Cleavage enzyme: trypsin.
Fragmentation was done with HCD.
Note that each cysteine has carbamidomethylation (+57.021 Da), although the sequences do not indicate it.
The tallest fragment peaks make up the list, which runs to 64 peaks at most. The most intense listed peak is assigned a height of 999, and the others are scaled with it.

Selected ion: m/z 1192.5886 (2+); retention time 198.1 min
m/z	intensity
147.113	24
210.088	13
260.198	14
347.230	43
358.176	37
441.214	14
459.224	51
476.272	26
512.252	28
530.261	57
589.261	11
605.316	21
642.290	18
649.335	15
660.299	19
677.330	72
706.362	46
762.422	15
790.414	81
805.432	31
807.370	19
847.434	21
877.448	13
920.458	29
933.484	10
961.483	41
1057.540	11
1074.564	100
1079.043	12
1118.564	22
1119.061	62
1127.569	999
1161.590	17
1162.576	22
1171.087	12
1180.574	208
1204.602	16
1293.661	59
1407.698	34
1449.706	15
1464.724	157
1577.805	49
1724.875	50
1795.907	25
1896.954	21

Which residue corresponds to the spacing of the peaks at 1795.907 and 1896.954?
That is a gap of 101.047, so it matches threonine (T) (residue mass 101.048).

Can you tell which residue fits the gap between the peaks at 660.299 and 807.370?
Between the peaks lies a gap of 147.071, matching phenylalanine (F), for which the residue mass is 147.068.

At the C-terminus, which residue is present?
Lysine, symbol K.

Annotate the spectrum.
147.113  y1 +K
260.198  y2 +I
347.230  y3 +S
476.272  y4 +E
605.316  y5 +E
706.362  y6 +T
805.432  y7 +V
1180.574  y10 +PYD
1293.661  y11 +L
1407.698  y12 +N
1577.805  y14 +LG
1724.875  y15 +F
1795.907  y16 +A
1896.954  y17 +T
1079.043  y19 2+ +PY
1127.569  y20 2+ +P
589.261  b5
660.299  b6 +A
807.370  b7 +F
920.458  b8 +L
1204.602  b11 +GNL
1464.724  b13 +PY
1118.564  y20-H2O 2+
1119.061  y20-NH3 2+
210.088  b2-H2O
642.290  b6-H2O
358.176  internal PPY
459.224  internal PPYT
530.261  internal PPYTA
677.330  internal PPYTAF

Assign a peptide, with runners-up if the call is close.
(+43.01)-SPPYTAFLGNLPYDVTEESIK
Probability correct: 0.99

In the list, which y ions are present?
y1, y2, y3, y4, y5, y6, y7, y10, y11, y12, y14, y15, y16, y17, y19 and y20.

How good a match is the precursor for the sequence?
Using the theoretical m/z of 1192.5865, one obtains an error of +1.8 ppm.

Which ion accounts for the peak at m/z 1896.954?
m/z 1896.954 represents y17, namely the last 17 residues (TAFLGNLPYDVTEESIK), charge 1+.

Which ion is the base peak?
m/z 1127.569: y20 2+, the last 20 residues (PPYTAFLGNLPYDVTEESIK), charge 2+.